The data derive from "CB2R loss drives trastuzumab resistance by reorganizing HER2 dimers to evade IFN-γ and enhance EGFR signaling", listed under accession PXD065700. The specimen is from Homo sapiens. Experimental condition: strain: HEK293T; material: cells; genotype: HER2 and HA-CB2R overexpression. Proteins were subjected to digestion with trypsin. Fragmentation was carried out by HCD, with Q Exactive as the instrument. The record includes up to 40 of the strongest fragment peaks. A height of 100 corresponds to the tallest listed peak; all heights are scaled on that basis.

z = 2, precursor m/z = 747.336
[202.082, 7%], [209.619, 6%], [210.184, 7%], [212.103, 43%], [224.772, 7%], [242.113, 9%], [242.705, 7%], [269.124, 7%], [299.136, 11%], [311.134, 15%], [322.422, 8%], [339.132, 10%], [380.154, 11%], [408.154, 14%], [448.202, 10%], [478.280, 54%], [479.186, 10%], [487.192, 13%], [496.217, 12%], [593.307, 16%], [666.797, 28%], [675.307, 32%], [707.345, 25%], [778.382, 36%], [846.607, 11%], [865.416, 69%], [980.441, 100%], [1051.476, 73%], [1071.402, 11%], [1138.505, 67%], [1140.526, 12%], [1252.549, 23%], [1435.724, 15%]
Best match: SGPNSADSANDGFVR, probability 0.99
Theoretical neutral mass: 1492.6542 Da
Backbone bonds with an ion: 10 of 14
Species: Homo sapiens
Observed mass: 1492.657 Da
Specificity: one end was not made by the enzyme
Stretches of unproven order: S1-G2, G12-R15
Peak assignments:
| m/z | ion |
|---|---|
| 202.08 | NS internal |
| 212.10 | PN internal |
| 242.11 | b3 |
| 269.12 | GPN internal |
| 299.14 | PNS internal |
| 339.13 | b4-NH3 |
| 478.28 | y4 |
| 496.22 | b6-H2O |
| 593.31 | y5 |
| 666.80 | y13-NH3^2 |
| 675.31 | y13^2 |
| 707.35 | y6 |
| 778.38 | y7 |
| 865.42 | y8 |
| 980.44 | y9 |
| 1051.48 | y10 |
| 1138.51 | y11 |
| 1252.55 | y12 |